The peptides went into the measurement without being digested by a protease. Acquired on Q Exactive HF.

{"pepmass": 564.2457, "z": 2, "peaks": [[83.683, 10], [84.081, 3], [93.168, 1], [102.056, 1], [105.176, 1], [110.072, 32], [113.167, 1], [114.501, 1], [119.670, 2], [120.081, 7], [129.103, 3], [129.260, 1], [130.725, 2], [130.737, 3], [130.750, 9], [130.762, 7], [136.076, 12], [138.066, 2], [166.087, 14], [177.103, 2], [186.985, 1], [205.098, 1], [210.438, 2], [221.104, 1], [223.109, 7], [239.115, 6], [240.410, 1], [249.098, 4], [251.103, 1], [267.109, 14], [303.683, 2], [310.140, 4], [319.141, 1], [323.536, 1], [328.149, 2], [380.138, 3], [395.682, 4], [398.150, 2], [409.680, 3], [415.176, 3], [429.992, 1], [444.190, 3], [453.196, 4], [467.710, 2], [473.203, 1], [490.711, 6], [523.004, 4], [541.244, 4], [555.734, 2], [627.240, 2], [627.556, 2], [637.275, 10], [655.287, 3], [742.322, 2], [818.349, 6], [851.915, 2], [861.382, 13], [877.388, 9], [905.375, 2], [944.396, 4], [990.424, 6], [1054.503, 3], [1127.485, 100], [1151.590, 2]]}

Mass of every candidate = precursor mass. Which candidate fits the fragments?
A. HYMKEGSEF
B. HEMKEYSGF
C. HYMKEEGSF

B
Tally of matched b and y ions: 2 for A, 14 for B and 5 for C.

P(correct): 99%
Annotated peaks: 1127.485 = precursor, 110.072 = immonium H, 267.109 = b2, 166.087 = y1, 861.382 = y7, 136.076 = immonium Y, 637.275 = b5-H2O, 877.388 = a7, 223.109 = y2, 120.081 = immonium F, 818.349 = b6, 990.424 = y8, 239.115 = a2, 944.396 = b8-H2O, 453.196 = b7++, 249.098 = b2-H2O, 310.140 = y3, 444.190 = b7-H2O++, 655.287 = b5, 409.680 = b6++, 380.138 = b3-H2O, 84.081 = immonium K-NH3, 398.150 = b3, 905.375 = b7, 328.149 = b5++, 555.734 = precursor-NH3++, 251.103 = int. YS, 319.141 = b5-H2O++, 473.203 = y4, 205.098 = y2-H2O, 102.056 = immonium E